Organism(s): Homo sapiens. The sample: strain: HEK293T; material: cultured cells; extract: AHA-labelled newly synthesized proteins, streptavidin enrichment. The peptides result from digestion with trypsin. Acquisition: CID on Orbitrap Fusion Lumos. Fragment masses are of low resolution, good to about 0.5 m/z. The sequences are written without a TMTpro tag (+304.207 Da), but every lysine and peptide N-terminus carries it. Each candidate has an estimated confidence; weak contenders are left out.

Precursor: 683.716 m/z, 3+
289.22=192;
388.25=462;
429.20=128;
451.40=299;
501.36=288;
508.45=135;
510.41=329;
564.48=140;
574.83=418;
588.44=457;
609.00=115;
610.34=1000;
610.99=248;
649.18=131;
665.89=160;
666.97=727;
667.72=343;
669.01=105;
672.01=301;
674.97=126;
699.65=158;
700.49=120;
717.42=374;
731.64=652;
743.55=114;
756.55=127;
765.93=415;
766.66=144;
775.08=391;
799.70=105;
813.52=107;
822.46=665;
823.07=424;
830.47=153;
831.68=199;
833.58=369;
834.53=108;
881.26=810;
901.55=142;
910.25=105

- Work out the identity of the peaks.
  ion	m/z
y2	289.22
y3	388.25
y4	501.36
y5	588.44
y6	717.42
y7	830.47
y8	901.55
y10(2+)	609.00
b5	833.58
b7(2+)	574.83
b8(2+)	610.34
b9(2+)	666.97
b10(2+)	731.64
b11(2+)	775.08
b12(2+)	831.68
b13(2+)	881.26
y7-NH3	813.52
b11-H2O(2+)	765.93
b12-H2O(2+)	822.46
y8(2+) or a2	451.40
b5 13C	834.53

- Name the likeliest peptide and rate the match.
  1. SSQLLWEALESLVNR (almost certain, 99%)

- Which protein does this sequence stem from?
  Inverted formin-2 (INF2, Q27J81), residues 307 to 321.